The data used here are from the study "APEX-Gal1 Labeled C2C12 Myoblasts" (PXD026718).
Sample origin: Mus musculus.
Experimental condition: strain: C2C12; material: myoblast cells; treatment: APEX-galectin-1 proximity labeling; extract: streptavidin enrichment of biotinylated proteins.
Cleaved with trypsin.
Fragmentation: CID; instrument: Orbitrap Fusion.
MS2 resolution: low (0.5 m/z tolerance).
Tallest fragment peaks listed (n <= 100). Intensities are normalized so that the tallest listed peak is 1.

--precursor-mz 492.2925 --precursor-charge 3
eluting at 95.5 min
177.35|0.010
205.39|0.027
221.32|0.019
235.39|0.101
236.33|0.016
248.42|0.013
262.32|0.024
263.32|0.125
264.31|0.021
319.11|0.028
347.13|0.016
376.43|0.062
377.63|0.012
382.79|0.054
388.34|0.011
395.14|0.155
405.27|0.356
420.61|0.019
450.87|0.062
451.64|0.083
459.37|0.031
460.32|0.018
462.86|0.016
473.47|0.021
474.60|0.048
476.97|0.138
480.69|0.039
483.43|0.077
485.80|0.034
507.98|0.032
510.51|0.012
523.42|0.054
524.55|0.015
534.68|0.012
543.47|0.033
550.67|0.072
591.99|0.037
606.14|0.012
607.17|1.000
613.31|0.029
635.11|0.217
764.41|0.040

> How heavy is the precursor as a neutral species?
With 1.00728 as the proton mass, (m/z − 1.00728) × 3 = 1473.856 Da.

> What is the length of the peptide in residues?
The peptide has 11 residues.

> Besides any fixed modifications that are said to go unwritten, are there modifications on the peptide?
Yes. To report: a TMT 6/10/11-plex tag on K11.

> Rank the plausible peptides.
1. VYPLTHGALFK[TMT6plex], almost certain, 98%

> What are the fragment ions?
- 376.43: y1
- 523.42: y2
- 262.32: y2 2+
- 764.41: y5
- 382.79: y5 2+
- 451.64: y6 2+
- 607.17: y9 2+
- 405.27: y9 3+
- 263.32: b2
- 473.47: b4
- 476.97: b9 2+
- 235.39: a2
- 524.55: y2 iso1

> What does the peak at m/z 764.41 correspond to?
m/z 764.41 represents y5, namely the last 5 residues (GALFK), charge 1+.

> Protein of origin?
CKLF-like MARVEL transmembrane domain-containing protein 7 (Cmtm7, Q9ESD6), residues 31 to 41.